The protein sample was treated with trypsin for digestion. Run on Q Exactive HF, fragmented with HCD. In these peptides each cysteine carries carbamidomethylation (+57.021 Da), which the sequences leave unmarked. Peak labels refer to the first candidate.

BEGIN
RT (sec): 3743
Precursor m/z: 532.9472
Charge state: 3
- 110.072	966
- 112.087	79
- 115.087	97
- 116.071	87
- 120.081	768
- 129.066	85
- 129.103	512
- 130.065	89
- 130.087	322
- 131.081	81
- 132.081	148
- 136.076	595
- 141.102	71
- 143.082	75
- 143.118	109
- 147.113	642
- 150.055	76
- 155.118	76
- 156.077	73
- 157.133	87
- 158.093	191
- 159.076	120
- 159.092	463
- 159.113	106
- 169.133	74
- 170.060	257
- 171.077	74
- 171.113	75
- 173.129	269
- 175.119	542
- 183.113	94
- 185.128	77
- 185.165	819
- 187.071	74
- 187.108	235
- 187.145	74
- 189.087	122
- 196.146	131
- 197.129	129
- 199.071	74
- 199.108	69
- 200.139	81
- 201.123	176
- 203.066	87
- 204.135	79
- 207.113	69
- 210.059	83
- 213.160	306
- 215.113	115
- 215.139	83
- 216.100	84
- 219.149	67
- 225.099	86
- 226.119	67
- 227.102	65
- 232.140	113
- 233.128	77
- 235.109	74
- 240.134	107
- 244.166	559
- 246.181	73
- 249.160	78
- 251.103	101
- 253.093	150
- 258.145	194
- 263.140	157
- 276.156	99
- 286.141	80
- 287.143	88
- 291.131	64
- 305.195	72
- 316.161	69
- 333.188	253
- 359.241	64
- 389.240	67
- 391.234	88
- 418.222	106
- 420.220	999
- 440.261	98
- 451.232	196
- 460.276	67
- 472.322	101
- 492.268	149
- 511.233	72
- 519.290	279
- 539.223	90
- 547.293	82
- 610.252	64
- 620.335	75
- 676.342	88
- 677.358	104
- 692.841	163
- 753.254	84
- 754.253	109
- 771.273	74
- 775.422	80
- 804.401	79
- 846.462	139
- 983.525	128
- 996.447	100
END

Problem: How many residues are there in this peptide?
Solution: Number of residues: 15.

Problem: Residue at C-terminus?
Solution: K, that is, lysine.

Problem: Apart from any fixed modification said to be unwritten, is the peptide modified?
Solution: None.

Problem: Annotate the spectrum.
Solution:
| m/z | ion |
|---|---|
| 147.11 | y1 +K |
| 276.16 | y2 +E |
| 389.24 | y3 +L |
| 460.28 | y4 +A |
| 775.42 | y7 +SEV |
| 846.46 | y8 +A |
| 983.53 | y9 +H |
| 692.84 | y13^2 |
| 213.16 | b2 +VL |
| 129.10 | y1-H2O |
| 130.09 | y1-NH3 |
| 258.15 | y2-H2O |
| 804.40 | b8-H2O |
| 511.23 | b10-NH3^2 |
| 185.17 | a2 |
| 110.07 | H immonium |

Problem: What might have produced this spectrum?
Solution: VLSDAQHASEVALEK
Match probability: 0.99